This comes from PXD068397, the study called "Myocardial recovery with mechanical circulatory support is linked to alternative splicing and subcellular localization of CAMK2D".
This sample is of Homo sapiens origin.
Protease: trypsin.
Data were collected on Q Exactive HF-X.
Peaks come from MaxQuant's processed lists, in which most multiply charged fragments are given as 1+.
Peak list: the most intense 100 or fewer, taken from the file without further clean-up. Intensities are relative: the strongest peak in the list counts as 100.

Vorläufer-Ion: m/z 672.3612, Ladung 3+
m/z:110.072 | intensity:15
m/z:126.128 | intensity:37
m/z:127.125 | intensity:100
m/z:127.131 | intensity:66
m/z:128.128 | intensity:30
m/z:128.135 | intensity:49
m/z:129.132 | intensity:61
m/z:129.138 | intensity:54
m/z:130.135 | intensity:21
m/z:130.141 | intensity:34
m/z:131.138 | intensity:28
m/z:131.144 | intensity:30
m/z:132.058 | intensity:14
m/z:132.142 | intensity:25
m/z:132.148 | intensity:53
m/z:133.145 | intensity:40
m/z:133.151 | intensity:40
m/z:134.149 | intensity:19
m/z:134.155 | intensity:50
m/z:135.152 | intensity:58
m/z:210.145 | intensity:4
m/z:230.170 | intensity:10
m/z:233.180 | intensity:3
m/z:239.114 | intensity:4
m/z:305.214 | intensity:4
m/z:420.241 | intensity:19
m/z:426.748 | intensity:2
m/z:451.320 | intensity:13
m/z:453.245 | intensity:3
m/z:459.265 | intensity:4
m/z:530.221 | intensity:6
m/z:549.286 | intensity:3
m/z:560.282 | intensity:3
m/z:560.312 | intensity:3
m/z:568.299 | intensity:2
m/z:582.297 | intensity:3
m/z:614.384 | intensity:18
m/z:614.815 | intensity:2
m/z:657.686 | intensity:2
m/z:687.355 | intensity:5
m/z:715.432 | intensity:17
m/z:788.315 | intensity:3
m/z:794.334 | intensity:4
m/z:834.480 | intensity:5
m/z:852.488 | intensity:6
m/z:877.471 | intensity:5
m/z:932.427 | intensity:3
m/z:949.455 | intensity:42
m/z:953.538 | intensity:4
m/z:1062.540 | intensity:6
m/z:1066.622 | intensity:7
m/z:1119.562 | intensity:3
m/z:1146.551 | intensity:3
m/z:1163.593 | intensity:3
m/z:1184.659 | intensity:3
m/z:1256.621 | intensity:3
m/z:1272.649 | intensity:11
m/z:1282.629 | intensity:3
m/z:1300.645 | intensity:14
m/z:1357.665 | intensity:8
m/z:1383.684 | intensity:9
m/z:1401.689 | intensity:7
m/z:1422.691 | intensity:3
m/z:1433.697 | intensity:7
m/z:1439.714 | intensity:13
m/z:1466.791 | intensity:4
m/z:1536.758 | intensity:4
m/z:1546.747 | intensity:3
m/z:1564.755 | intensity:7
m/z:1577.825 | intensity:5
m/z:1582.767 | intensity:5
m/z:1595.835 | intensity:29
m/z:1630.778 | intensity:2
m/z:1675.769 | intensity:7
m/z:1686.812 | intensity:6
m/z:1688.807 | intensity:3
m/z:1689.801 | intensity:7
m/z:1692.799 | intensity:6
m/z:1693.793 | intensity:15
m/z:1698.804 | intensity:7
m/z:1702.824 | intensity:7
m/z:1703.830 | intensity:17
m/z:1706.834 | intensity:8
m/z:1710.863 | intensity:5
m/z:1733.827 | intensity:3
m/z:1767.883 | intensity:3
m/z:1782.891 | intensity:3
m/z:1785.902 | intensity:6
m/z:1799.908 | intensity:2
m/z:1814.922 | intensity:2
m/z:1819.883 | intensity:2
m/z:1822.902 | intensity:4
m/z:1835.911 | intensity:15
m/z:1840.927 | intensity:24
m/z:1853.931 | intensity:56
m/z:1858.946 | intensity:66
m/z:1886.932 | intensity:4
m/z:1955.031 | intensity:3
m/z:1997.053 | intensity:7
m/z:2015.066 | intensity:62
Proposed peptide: [+304.2071]-DEREDITHTYK[+304.2071] - very strong
PTMs: a TMTpro tag on the N-terminus and a TMTpro tag on K11
Share of listed intensity explained: 74%
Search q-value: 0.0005
Protein match: Protein-glutamine gamma-glutamyltransferase 2 (TGM2, P21980)
Stretches of unproven order: R3-D5
Ions assigned:
ion	m/z
immonium H	110.072
reporter	126.128
reporter	127.125
reporter	127.131
reporter	128.128
reporter	128.135
reporter	129.132
reporter	129.138
reporter	130.135
reporter	130.141
reporter	131.138
reporter	131.144
reporter	132.142
reporter	132.148
reporter	133.145
reporter	133.151
reporter	134.149
reporter	134.155
reporter	135.152
intact tag	305.214
b_1+	420.241
y_4++	426.748
y_1+	451.320
internal ITHT	453.245
internal ERED	530.221
b_2+	549.286
b_7++	582.297
y_2+	614.384
y_3+	715.432
y_4-H2O+	834.480
y_4+	852.488
b_5-NH3+	932.427
b_5+	949.455
y_5+	953.538
b_6+	1062.540
y_6+	1066.622
b_7-NH3+	1146.551
b_7+	1163.593
a_8+	1272.649
b_8-H2O+	1282.629
b_8+	1300.645
b_9-H2O+	1383.684
b_9+	1401.689
y_9+	1466.791
a_10+	1536.758
b_10-H2O+	1546.747
b_10+	1564.755
y_10-H2O+	1577.825
y_10+	1595.835
prec+	2015.066